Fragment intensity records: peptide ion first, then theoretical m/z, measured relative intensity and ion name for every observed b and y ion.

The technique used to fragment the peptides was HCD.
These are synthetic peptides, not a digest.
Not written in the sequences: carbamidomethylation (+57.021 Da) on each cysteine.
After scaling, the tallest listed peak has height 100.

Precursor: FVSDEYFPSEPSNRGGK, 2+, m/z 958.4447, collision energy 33
147.113=1 = y1
247.144=9 = b2
261.156=1 = y3
334.176=1 = b3
449.203=5 = b4
514.760=6 = y10++
578.246=6 = b5
588.294=4 = y11++
715.385=40 = y7
734.347=3 = y13++
741.309=5 = b6
835.376=4 = y15++
844.427=5 = y8
888.377=1 = b7
931.459=8 = y9
1028.512=100 = y10
1175.580=25 = y11
1338.644=9 = y12
1467.686=1 = y13
1669.745=2 = y15

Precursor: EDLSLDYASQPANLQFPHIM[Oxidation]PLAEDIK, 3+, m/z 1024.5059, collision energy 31
147.113=31 = y1
245.077=100 = b2
260.197=87 = y2
358.161=48 = b3
375.224=21 = y3
445.193=48 = b4
504.266=24 = y4
558.277=9 = b5
575.304=27 = y5
640.339=11 = y11++
673.304=31 = b6
785.440=52 = y7
836.367=13 = b7
907.404=14 = b8
932.476=23 = y8
975.511=33 = y17++
1045.560=8 = y9
1279.672=33 = y11
1426.740=12 = y12

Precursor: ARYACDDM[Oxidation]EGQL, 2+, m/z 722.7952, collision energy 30
132.102=10 = y1
228.146=29 = b2
260.160=24 = y2
317.182=8 = y3
391.209=15 = b3
426.669=23 = b7++
446.225=4 = y4
462.246=58 = b4
500.187=52 = b8++
564.708=54 = b9++
593.219=34 = b10++
622.277=53 = b5
657.248=11 = b11++
737.304=44 = b6
852.331=100 = b7
999.366=88 = b8
1128.408=80 = b9
1185.430=75 = b10
1313.489=23 = b11

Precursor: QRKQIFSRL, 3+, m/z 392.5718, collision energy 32
132.102=1 = y1
207.135=5 = b3++
261.655=2 = y4++
285.167=8 = b2
288.203=2 = y2
318.197=1 = y5++
327.706=1 = b5++
375.235=38 = y3
413.262=18 = b3
444.756=1 = b7++
446.274=1 = y7++
522.303=100 = y4
522.807=1 = b8++
541.320=11 = b4
635.388=25 = y5
654.405=1 = b5
763.446=3 = y6
891.541=1 = y7

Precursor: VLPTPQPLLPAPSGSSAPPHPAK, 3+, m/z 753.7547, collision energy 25
147.113=6 = y1
213.160=37 = b2
310.213=5 = b3
315.203=17 = y3
323.687=8 = y6++
359.206=3 = y7++
402.722=2 = y8++
411.260=8 = b4
474.749=3 = y10++
566.791=100 = y12++
602.309=3 = y13++
636.372=6 = b6
646.367=54 = y6
650.836=71 = y14++
707.378=14 = y15++
804.436=28 = y8
812.446=54 = y17++
846.508=5 = b8
891.468=7 = y9
925.002=60 = y19++
948.490=13 = y10
959.592=16 = b9
975.526=5 = y20++
1024.052=68 = y21++
1035.522=6 = y11
1127.682=11 = b11
1132.575=21 = y12
1203.612=4 = y13
1300.664=23 = y14

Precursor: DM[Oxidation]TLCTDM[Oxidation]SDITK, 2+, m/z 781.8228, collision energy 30
147.113=47 = y1
248.160=31 = y2
263.070=100 = b2
361.245=21 = y3
364.117=76 = b3
477.201=16 = b4
710.339=17 = y6
926.414=58 = y8
1086.444=100 = y9
1199.528=38 = y10
1300.576=39 = y11

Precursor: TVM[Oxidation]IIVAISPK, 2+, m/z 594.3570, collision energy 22
147.113=1 = y1
201.123=42 = b2
244.166=8 = y2
331.198=30 = y3
348.159=29 = b3
444.282=6 = y4
461.243=17 = b4
494.299=100 = y9++
515.319=14 = y5
543.833=6 = y10++
574.327=12 = b5
614.387=29 = y6
673.395=5 = b6
727.471=33 = y7
744.432=8 = b7
840.555=32 = y8
857.516=9 = b8
944.549=4 = b9
987.591=59 = y9

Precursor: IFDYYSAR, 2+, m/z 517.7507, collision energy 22
175.119=1 = y1
246.156=1 = y2
261.160=28 = b2
330.161=1 = y5++
333.188=6 = y3
376.187=12 = b3
387.674=1 = y6++
461.209=4 = y7++
496.251=13 = y4
539.250=2 = b4
659.315=18 = y5
702.313=1 = b5
774.342=100 = y6
921.410=32 = y7

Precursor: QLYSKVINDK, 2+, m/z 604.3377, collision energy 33
147.113=47 = y1
242.150=33 = b2
262.140=47 = y2
358.719=6 = y6++
376.183=82 = y3
402.235=13 = y7++
405.213=15 = b3
483.766=25 = y8++
489.267=77 = y4
531.285=6 = b9++
540.308=11 = y9++
588.335=67 = y5
620.340=2 = b5
716.430=35 = y6
719.409=4 = b6
803.462=68 = y7
832.493=3 = b7
966.525=100 = y8
1061.563=4 = b9
1079.609=9 = y9

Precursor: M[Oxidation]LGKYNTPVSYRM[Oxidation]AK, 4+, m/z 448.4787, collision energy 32
147.113=16 = y1
218.150=3 = y2
261.127=4 = b2
323.173=17 = y8+++
342.679=3 = y5++
386.195=16 = y6++
435.729=15 = y7++
476.243=5 = b12+++
484.255=100 = y8++
491.922=4 = y12+++
510.929=16 = y13+++
521.286=3 = y4
534.779=19 = y9++
591.800=13 = y10++
673.332=25 = y11++
684.350=7 = y5
771.382=41 = y6
870.450=7 = y7
967.503=13 = y8